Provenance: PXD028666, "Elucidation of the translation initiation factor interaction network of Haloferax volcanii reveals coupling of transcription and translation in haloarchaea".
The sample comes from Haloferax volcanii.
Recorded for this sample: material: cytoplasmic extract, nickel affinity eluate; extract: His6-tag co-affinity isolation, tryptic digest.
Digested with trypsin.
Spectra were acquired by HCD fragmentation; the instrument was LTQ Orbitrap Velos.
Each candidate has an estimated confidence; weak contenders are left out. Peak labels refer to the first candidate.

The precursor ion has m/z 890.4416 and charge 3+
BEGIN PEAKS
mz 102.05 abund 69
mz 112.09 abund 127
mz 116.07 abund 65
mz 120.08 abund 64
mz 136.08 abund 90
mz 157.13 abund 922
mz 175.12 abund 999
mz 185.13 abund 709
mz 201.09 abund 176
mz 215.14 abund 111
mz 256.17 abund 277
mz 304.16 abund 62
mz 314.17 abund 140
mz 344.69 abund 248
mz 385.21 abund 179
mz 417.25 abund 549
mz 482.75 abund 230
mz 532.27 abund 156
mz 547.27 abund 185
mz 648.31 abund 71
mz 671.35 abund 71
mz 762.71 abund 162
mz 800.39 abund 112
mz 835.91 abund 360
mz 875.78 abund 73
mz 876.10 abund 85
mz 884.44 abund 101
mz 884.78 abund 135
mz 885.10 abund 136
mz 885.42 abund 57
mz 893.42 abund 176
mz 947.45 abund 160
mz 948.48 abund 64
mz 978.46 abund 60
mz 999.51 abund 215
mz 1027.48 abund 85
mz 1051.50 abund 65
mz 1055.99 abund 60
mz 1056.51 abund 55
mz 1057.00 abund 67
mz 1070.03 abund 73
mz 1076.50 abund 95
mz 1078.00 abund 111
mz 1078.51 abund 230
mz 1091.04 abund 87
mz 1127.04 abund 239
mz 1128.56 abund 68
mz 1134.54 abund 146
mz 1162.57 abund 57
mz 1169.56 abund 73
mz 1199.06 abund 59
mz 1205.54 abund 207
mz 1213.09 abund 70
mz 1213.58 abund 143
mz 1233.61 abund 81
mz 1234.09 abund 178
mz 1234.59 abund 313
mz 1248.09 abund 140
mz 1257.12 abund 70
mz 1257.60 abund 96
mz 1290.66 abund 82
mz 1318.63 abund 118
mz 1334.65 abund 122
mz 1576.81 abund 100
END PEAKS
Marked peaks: 175.12 (y(1)), 304.16 (y(2)), 417.25 (y(3)), 532.27 (y(4)), 344.69 (y(5)(2+)), 482.75 (y(7)(2+)), 547.27 (y(8)(2+)), 835.91 (y(13)(2+)), 893.42 (y(14)(2+)), 185.13 (b(2)), 256.17 (b(3)), 385.21 (b(4)), 999.51 (b(9)), 1162.57 (b(10)), 1233.61 (b(11)), 1334.65 (b(12)), 1127.04 (b(19)(2+)), 1248.09 (b(21)(2+)), 671.35 (y(5)-17), 800.39 (y(6)-17), 947.45 (y(7)-17), 1076.50 (y(8)-17), 1318.63 (y(10)-17), 1027.48 (y(16)-17(2+)), 1078.00 (y(17)-17(2+)), 1134.54 (y(18)-17(2+)), 1199.06 (y(19)-17(2+)), 1234.09 (y(20)-18(2+)), 1234.59 (y(20)-17(2+)), 157.13 (a(2)), 884.44 (p-18(3+)), 201.09 (int(AE)), 215.14 (int(LT)), 314.17 (int(LAE)), 102.05 (E immonium), 112.09 (R-17 immonium), 120.08 (F immonium), 136.08 (Y immonium), 1078.51 (y(17)-17(2+)+i)
Best hit: ALAELTERDYATVE(me)EFERDLER
Certainty: 0.80
Close rivals: anything else 0.20